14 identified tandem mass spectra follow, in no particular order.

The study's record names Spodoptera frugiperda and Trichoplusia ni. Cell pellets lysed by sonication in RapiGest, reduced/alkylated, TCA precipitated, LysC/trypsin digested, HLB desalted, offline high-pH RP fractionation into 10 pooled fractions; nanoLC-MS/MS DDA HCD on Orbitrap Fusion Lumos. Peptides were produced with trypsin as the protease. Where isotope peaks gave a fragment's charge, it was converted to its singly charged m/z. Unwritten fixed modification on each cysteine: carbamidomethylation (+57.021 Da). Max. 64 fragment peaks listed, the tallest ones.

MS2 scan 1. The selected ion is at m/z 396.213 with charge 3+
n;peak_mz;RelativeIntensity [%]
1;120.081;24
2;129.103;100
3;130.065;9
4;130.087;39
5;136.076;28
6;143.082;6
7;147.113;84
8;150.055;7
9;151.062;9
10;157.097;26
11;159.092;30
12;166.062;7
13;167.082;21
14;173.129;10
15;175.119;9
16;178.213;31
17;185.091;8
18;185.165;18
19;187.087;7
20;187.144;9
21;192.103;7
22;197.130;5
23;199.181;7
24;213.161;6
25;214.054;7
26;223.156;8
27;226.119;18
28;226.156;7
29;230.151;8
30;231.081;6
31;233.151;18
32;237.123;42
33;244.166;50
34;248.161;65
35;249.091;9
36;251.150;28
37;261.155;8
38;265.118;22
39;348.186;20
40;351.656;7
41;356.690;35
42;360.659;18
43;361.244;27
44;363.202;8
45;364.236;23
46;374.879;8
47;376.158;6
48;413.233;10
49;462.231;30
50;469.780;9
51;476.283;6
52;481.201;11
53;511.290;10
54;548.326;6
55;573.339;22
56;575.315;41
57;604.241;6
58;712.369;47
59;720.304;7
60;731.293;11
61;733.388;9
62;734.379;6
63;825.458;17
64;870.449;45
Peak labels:
- 147.113: y1
- 261.155: y2
- 348.186: y3
- 462.231: y4
- 575.315: y5
- 712.369: y6
- 356.690: y6++
- 825.458: y7
- 413.233: y7++
- 469.780: y8++
- 249.091: b2
- 363.202: b6++
- 129.103: y1-H2O
- 130.087: y1-NH3
- 185.091: b2-CH4SO
- 231.081: b2-H2O
- 374.879: prec-CH4SO+++
- 364.236: LLH internal
Ranking:
  TM[Oxidation]LLHLNSNK [high, 99%]
Theoretical neutral mass: 1185.6176 Da
Backbone bonds with an ion: 8 of 9
Source protein: GDNF-inducible zinc finger protein 1-like (LOC113495557, A0A7E5VP96)

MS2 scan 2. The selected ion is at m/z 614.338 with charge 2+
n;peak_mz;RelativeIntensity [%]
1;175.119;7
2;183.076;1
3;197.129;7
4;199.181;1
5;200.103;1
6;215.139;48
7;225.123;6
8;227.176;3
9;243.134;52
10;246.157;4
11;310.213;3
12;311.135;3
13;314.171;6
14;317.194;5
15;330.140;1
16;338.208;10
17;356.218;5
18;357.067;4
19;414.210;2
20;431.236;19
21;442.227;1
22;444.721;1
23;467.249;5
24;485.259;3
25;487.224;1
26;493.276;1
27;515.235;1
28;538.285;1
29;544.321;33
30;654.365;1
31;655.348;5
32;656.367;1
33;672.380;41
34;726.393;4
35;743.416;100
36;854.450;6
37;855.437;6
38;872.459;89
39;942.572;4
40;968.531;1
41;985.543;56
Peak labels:
- 175.119: y1
- 246.157: y2
- 317.194: y3
- 431.236: y4
- 544.321: y5
- 672.380: y6
- 743.416: y7
- 872.459: y8
- 985.543: y9
- 493.276: y9++
- 243.134: b2
- 356.218: b3
- 485.259: b4
- 414.210: y4-NH3
- 655.348: y6-NH3
- 726.393: y7-NH3
- 854.450: y8-H2O
- 855.437: y8-NH3
- 225.123: b2-H2O
- 338.208: b3-H2O
- 467.249: b4-H2O
- 538.285: b5-H2O
- 215.139: a2
- 199.181: LL-CO internal
- 200.103: AQ internal
- 227.176: LL internal
- 314.171: LEA internal
- 442.227: LEAQ internal
Ranking:
  ELLEAQLNAAR [high, 99%]
Theoretical neutral mass: 1226.6619 Da
Backbone bonds with an ion: 9 of 10
Source protein: Rab GTPase-activating protein 1-like isoform X1 (LOC113494529, A0A7E5VK58)

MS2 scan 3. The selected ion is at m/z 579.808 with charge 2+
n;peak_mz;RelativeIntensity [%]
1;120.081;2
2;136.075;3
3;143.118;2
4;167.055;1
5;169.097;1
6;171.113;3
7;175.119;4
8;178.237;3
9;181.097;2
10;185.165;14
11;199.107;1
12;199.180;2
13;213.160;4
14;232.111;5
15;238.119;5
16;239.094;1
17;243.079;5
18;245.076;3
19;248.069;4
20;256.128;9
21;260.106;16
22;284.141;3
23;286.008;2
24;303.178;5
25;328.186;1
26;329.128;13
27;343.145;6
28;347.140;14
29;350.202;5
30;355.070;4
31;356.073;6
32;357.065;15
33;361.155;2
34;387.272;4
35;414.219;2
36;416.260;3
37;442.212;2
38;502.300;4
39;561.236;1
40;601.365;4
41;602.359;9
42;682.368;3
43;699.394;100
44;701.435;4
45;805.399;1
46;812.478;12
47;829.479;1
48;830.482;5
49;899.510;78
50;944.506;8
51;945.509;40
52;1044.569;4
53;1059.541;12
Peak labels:
- 175.119: y1
- 303.178: y3
- 416.260: y4
- 699.394: y6
- 350.202: y6++
- 812.478: y7
- 899.510: y8
- 1059.541: y9
- 260.106: b2
- 347.140: b3
- 682.368: y6-NH3
- 329.128: b3-H2O
- 442.212: b4-H2O
- 232.111: a2
- 143.118: LG-CO internal
- 171.113: LG internal
- 248.069: CS internal
- 284.141: PW internal
- 343.145: CSL-H2O internal
- 361.155: CSL internal
Ranking:
  VCSLPWLGAR [high, 99%]
Theoretical neutral mass: 1157.6015 Da
Backbone bonds with an ion: 7 of 9
Source protein: Gem-associated protein 5-like (LOC113507272, A0A7E5WYK4)

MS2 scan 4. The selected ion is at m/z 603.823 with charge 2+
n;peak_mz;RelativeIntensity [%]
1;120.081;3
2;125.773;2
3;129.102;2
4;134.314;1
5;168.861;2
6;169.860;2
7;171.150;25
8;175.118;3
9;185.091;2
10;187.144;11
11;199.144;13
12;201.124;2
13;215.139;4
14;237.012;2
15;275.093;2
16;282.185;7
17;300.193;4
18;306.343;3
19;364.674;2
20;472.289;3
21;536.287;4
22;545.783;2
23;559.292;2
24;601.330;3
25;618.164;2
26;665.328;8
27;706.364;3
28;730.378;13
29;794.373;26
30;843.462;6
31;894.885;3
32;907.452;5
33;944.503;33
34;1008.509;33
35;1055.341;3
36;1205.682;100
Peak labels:
- 175.118: y1
- 536.287: y4
- 665.328: y5
- 794.373: y6
- 907.452: y7
- 1008.509: y8
- 199.144: b2
- 300.193: b3
- 472.289: y4-CH4SO
- 601.330: y5-CH4SO
- 730.378: y6-CH4SO
- 843.462: y7-CH4SO
- 944.503: y8-CH4SO
- 545.783: y9-NH3++
- 282.185: b3-H2O
- 171.150: a2
Ranking:
  VVTLEELTM[Oxidation]R [high, 99%]
Theoretical neutral mass: 1205.6326 Da
Backbone bonds with an ion: 6 of 9
Source protein: Uncharacterized protein LOC113503515 (LOC113503515, A0A7E5WKM9)

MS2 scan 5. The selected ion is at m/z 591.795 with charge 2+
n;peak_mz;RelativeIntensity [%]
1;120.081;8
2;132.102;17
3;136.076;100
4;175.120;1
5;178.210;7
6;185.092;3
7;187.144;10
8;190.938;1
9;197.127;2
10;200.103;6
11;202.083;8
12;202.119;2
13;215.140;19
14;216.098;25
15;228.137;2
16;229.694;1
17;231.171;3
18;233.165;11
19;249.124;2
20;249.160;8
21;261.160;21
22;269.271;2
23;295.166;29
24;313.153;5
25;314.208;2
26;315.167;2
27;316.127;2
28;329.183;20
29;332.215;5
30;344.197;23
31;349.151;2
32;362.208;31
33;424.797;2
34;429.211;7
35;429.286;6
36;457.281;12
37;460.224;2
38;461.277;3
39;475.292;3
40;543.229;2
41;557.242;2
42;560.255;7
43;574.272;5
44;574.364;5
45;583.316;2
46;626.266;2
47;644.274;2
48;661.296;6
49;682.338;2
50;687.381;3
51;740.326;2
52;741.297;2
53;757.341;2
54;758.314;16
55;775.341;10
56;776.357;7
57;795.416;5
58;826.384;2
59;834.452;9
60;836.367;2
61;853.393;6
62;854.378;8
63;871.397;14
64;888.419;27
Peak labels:
- 132.102: y1
- 295.166: y2
- 216.098: b2
- 329.183: b3
- 460.224: b4
- 574.272: b5
- 661.296: b6
- 775.341: b7
- 888.419: b8
- 557.242: b5-NH3
- 644.274: b6-NH3
- 758.314: b7-NH3
- 871.397: b8-NH3
- 202.083: NS internal
- 228.137: NL internal
- 315.167: SNL internal
- 316.127: NSN internal
- 429.211: NSNL internal
- 136.076: Imm-Y
Ranking:
  TNLMNSNLYI [high, 99%]
Theoretical neutral mass: 1181.5751 Da
Backbone bonds with an ion: 8 of 9
Source protein: Proteasome assembly chaperone 1 (LOC113498302, A0A7E5W1A8)

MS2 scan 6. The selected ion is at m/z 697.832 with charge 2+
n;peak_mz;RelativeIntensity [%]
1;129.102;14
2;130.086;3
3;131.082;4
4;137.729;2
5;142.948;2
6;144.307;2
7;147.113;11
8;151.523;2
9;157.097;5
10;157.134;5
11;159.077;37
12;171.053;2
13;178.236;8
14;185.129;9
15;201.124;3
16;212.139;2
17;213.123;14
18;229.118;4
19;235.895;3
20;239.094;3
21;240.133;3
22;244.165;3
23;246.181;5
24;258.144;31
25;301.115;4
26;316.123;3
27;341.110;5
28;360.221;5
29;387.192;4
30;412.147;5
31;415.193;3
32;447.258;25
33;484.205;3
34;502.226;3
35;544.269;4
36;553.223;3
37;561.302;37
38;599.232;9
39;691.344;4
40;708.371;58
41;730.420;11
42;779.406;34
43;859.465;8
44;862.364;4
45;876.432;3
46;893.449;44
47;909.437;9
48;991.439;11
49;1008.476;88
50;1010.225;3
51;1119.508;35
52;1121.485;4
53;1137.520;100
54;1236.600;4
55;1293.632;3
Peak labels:
- 147.113: y1
- 246.181: y2
- 360.221: y3
- 447.258: y4
- 561.302: y5
- 708.371: y6
- 779.406: y7
- 893.449: y8
- 1008.476: y9
- 1137.520: y10
- 1236.600: y11
- 159.077: b2
- 258.144: b3
- 387.192: b4
- 129.102: y1-H2O
- 130.086: y1-NH3
- 544.269: y5-NH3
- 691.344: y6-NH3
- 876.432: y8-NH3
- 991.439: y9-NH3
- 1119.508: y10-H2O
- 240.133: b3-H2O
- 484.205: b5-H2O
- 599.232: b6-NH3
- 131.082: a2
- 157.097: GV internal
- 201.124: VE-CO internal
- 229.118: VE internal
- 301.115: DNA internal
- 415.193: NSNV internal
Ranking:
  TGVEDNAFNSNVK [high, 99%]
Theoretical neutral mass: 1393.6474 Da
Backbone bonds with an ion: 11 of 12
Source protein: Centromere-associated protein E-like isoform X1 (LOC113507252, A0A7E5X0I2)

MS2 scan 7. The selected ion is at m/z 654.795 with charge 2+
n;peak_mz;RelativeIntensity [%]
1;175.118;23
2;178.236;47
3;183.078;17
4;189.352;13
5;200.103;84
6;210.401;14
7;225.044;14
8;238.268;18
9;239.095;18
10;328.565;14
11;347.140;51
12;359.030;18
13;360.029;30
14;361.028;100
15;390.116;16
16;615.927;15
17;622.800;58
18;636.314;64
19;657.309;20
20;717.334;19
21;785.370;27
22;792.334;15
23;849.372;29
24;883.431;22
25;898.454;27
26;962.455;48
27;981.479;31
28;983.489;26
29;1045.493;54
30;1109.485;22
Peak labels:
- 175.118: y1
- 849.372: y6
- 962.455: y7
- 1109.485: y8
- 200.103: b2
- 347.140: b3
- 657.309: y5-CH4SO
- 785.370: y6-CH4SO
- 898.454: y7-CH4SO
- 1045.493: y8-CH4SO
- 183.078: b2-NH3
- 622.800: prec-CH4SO++
Ranking:
  AQM[Oxidation]LQDM[Oxidation]HFR [fairly high, 90%]
Theoretical neutral mass: 1307.5751 Da
Backbone bonds with an ion: 4 of 9
Source protein: Fragile X mental retardation syndrome-related protein 1 (LOC113496729, A0A7E5VU29)

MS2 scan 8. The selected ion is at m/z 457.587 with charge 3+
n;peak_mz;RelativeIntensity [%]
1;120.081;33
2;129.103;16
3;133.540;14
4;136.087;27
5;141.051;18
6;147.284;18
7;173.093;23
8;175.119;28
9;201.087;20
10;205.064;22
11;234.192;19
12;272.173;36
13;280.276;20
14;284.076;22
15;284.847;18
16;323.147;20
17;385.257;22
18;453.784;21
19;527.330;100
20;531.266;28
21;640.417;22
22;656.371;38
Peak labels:
- 175.119: y1
- 272.173: y2
- 385.257: y3
- 527.330: y5
- 656.371: y6
- 531.266: b5
- 173.093: AE-CO internal
- 201.087: AE internal
Ranking:
  M[Oxidation]QALALAEAALPR [high, 99%]
Theoretical neutral mass: 1369.7388 Da
Backbone bonds with an ion: 6 of 12

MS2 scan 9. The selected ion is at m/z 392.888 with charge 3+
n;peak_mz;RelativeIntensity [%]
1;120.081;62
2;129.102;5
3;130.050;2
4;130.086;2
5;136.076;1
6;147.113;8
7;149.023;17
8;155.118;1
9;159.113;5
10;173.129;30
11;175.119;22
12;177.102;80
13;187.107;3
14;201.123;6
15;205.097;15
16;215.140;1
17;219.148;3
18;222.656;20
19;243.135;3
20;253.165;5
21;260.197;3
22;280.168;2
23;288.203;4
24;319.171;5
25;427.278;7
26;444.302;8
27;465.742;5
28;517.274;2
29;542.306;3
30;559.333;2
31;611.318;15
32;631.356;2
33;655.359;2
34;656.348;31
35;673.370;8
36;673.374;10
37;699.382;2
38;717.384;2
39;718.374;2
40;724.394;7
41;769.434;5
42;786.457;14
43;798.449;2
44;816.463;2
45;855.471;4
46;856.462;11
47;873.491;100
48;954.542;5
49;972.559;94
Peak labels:
- 175.119: y1
- 444.302: y3
- 222.656: y3++
- 559.333: y4
- 280.168: y4++
- 673.374: y5
- 786.457: y6
- 873.491: y7
- 972.559: y8
- 205.097: b2
- 427.278: y3-NH3
- 542.306: y4-NH3
- 655.359: y5-H2O
- 656.348: y5-NH3
- 769.434: y6-NH3
- 856.462: y7-NH3
- 954.542: y8-H2O
- 177.102: a2
- 159.113: VS-CO internal
- 173.129: SI-CO internal
- 187.107: VS internal
- 201.123: SI internal
- 120.081: Imm-F
Ranking:
  GFVSINDIRR [high, 99%]
Theoretical neutral mass: 1175.6411 Da
Backbone bonds with an ion: 7 of 9

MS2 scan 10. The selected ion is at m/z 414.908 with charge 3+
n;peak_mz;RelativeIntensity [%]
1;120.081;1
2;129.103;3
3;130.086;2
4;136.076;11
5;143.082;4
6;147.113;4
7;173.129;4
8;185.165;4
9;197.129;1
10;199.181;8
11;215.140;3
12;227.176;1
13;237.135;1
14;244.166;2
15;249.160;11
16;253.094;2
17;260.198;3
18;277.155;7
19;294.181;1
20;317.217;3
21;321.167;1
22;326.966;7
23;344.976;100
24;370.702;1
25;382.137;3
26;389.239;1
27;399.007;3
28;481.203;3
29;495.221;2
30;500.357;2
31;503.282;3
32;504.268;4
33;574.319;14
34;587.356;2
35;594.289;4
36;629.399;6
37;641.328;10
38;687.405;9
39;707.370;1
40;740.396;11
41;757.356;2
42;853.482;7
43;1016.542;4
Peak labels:
- 147.113: y1
- 260.198: y2
- 389.239: y3
- 504.268: y4
- 641.328: y5
- 321.167: y5++
- 740.396: y6
- 370.702: y6++
- 853.482: y7
- 1016.542: y8
- 227.176: b2
- 129.103: y1-H2O
- 130.086: y1-NH3
- 199.181: a2
- 382.137: HDE internal
- 481.203: VHDE internal
- 495.221: HDEL internal
- 136.076: Imm-Y
Ranking:
  IIYLVHDELK [high, 99%]
Theoretical neutral mass: 1241.7020 Da
Backbone bonds with an ion: 8 of 9

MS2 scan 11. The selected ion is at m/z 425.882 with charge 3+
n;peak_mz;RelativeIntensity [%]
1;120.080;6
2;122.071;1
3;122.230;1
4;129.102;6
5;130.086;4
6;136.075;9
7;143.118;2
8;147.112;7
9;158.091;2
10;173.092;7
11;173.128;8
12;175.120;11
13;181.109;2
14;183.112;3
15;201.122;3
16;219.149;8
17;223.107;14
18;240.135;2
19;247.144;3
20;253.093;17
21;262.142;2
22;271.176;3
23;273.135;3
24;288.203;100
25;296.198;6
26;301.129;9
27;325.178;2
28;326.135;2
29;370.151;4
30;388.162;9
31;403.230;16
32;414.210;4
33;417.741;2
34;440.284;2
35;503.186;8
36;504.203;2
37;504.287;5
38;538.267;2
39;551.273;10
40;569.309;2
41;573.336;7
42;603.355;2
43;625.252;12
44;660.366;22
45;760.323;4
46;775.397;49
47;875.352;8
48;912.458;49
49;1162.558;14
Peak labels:
- 175.120: y1
- 288.203: y2
- 403.230: y3
- 573.336: y5
- 660.366: y6
- 775.397: y7
- 912.458: y8
- 538.267: y9++
- 1162.558: y10
- 201.122: b2
- 760.323: b7
- 551.273: b10++
- 158.091: y1-NH3
- 271.176: y2-NH3
- 183.112: b2-H2O
- 173.128: a2
- 253.093: HD internal
- 273.135: YH-CO internal
- 301.129: YH internal
- 370.151: SYH-H2O internal
- 388.162: SYH internal
- 503.186: SYHD internal
- 136.075: Imm-Y
Ranking:
  LSYHDSGIDIR [high, 99%]
Theoretical neutral mass: 1274.6255 Da
Backbone bonds with an ion: 10 of 10

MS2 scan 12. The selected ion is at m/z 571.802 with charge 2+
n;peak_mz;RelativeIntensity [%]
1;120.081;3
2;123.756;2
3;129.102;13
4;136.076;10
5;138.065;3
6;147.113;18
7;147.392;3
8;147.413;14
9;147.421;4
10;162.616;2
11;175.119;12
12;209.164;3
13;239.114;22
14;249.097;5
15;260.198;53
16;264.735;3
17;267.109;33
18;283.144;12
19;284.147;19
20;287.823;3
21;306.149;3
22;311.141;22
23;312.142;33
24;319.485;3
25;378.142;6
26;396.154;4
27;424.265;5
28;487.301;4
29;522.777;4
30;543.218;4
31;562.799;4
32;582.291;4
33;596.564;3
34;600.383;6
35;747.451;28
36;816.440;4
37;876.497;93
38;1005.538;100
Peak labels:
- 175.119: y1
- 487.301: y4
- 600.383: y5
- 747.451: y6
- 876.497: y7
- 1005.538: y8
- 267.109: b2
- 396.154: b3
- 543.218: b4
- 249.097: b2-H2O
- 378.142: b3-H2O
- 239.114: a2
- 562.799: prec-H2O++
- 120.081: Imm-F
Ranking:
  HEEFIQAIR [high, 99%]
Theoretical neutral mass: 1141.5880 Da
Backbone bonds with an ion: 6 of 8

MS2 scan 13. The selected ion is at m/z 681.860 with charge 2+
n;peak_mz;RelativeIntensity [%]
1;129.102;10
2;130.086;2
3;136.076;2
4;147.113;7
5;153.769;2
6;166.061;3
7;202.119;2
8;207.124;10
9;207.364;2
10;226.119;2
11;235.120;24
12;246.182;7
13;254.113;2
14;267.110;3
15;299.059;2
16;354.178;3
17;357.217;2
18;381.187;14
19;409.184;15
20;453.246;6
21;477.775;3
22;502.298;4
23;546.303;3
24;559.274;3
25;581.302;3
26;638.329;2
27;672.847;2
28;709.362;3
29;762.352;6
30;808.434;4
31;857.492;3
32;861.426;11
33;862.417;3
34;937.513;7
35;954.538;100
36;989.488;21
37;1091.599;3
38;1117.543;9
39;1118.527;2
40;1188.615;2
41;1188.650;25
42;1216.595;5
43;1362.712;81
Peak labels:
- 147.113: y1
- 246.182: y2
- 502.298: y4
- 857.492: y7
- 954.538: y8
- 477.775: y8++
- 1091.599: y9
- 546.303: y9++
- 1188.650: y10
- 409.184: b4
- 762.352: b7
- 861.426: b8
- 989.488: b9
- 1117.543: b10
- 559.274: b10++
- 1216.595: b11
- 129.102: y1-H2O
- 130.086: y1-NH3
- 357.217: y3-NH3
- 937.513: y8-NH3
- 254.113: b3-H2O
- 381.187: a4
- 1188.615: a11
- 672.847: prec-H2O++
- 1362.712: prec
- 207.124: PH-CO internal
- 226.119: PQ internal
- 235.120: PH internal
- 354.178: PQQ internal
- 453.246: PQQV internal
- 581.302: PQQVQ internal
- 709.362: PQQVQQ internal
Ranking:
  SSPHPQQVQQVK [high, 99%]
Theoretical neutral mass: 1361.7052 Da
Backbone bonds with an ion: 9 of 11

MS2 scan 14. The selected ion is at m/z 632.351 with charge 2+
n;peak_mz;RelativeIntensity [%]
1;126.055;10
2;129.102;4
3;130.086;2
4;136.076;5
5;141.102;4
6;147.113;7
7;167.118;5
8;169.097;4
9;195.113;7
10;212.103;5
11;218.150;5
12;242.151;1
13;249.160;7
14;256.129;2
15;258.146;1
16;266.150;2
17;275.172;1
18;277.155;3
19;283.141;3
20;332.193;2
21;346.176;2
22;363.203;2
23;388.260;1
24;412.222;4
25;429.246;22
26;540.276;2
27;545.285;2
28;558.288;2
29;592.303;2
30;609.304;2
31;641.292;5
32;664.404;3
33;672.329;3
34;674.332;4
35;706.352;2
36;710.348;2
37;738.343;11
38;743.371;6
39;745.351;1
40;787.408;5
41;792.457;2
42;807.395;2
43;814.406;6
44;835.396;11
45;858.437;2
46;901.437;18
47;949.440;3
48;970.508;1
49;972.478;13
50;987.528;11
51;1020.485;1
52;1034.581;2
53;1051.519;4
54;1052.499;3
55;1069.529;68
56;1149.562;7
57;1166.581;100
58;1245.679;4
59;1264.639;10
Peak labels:
- 147.113: y1
- 275.172: y2
- 388.260: y3
- 664.404: y5
- 792.457: y6
- 1034.581: y8
- 129.102: y1-H2O
- 130.086: y1-NH3
- 258.146: y2-NH3
- 212.103: b2-H2O
- 745.351: b6-H2O
- 858.437: b7-H2O
- 136.076: Imm-Y
Ranking:
  QTELQYLLQK [fairly high, 90%]
Theoretical neutral mass: 1262.6871 Da
Backbone bonds with an ion: 6 of 9